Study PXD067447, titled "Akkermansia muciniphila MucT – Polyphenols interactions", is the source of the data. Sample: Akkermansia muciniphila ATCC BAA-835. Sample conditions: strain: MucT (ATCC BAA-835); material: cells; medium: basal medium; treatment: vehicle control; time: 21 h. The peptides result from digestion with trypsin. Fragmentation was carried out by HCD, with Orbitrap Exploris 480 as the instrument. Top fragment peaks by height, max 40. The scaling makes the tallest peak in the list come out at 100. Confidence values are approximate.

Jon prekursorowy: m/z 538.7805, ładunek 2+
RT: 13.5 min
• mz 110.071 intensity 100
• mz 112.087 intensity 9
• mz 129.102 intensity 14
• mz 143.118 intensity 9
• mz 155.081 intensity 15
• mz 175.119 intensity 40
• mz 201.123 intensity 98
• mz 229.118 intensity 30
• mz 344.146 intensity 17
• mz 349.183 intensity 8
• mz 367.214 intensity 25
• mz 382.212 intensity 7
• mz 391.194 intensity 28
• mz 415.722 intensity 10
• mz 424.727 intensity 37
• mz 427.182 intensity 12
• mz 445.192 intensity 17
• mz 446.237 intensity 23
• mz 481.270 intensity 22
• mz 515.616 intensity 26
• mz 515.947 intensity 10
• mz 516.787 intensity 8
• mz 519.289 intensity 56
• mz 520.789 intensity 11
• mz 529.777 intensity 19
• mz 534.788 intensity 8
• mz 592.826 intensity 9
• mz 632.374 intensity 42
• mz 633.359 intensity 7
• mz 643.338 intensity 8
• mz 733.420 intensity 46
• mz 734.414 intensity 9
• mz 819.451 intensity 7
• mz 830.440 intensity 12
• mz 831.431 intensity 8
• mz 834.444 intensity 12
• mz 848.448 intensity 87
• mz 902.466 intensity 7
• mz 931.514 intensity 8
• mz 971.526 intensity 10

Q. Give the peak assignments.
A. 175.12 is y1 +R; 391.19 is y3 +TD; 519.29 is y4 +K; 632.37 is y5 +L; 733.42 is y6 +T; 367.21 is y6++; 848.45 is y7 +D; 424.73 is y7++; 481.27 is y8++ +L; 229.12 is b2 +DL; 344.15 is b3 +D; 445.19 is b4 +T; 830.44 is y7-H2O; 415.72 is y7-H2O++; 427.18 is b4-H2O; 201.12 is a2; 529.78 is precursor-H2O++; 112.09 is imm R-NH3

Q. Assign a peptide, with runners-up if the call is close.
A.
1) DLDTLKTDR: 0.90

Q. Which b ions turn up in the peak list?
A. b2, b3 and b4.

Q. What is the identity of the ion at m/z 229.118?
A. The ion b2 accounts for m/z 229.118: the first 2 residues (DL), charge 1+.

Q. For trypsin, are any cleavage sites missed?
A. n = 1; after K6.

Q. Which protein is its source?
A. indole-3-glycerol-phosphate synthase (Amuc_1533, B2ULG7), residues 190 to 198.